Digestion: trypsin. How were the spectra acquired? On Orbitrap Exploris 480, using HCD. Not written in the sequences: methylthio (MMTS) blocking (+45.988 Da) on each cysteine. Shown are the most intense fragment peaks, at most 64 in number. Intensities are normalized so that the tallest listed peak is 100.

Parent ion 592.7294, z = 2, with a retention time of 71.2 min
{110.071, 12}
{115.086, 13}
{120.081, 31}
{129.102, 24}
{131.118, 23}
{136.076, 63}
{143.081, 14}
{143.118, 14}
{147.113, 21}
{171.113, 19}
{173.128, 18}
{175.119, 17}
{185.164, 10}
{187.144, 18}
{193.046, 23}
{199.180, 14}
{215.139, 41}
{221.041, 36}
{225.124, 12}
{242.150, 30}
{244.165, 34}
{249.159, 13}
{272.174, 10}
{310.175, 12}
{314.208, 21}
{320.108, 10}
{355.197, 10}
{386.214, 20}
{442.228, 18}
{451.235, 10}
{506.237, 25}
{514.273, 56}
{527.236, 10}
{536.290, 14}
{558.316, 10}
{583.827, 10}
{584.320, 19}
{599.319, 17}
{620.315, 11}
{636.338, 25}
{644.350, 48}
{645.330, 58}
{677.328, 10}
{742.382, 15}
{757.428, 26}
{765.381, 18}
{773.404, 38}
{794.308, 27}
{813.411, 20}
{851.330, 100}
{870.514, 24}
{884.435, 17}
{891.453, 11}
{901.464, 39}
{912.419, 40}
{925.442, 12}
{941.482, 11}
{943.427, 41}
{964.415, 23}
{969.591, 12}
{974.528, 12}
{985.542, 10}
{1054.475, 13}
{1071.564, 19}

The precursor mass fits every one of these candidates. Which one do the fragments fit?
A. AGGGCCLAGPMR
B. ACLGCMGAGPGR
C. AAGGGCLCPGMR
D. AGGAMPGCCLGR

B, sequence ACLGCMGAGPGR.

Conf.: very high
Fragment ions: y9 (851.330) | y6 (514.273) | b2 (221.041) | y8 (794.308) | a2 (193.046) | y10 (964.415) | y4 (386.214) | y1 (175.119) | int(CLG) (320.108)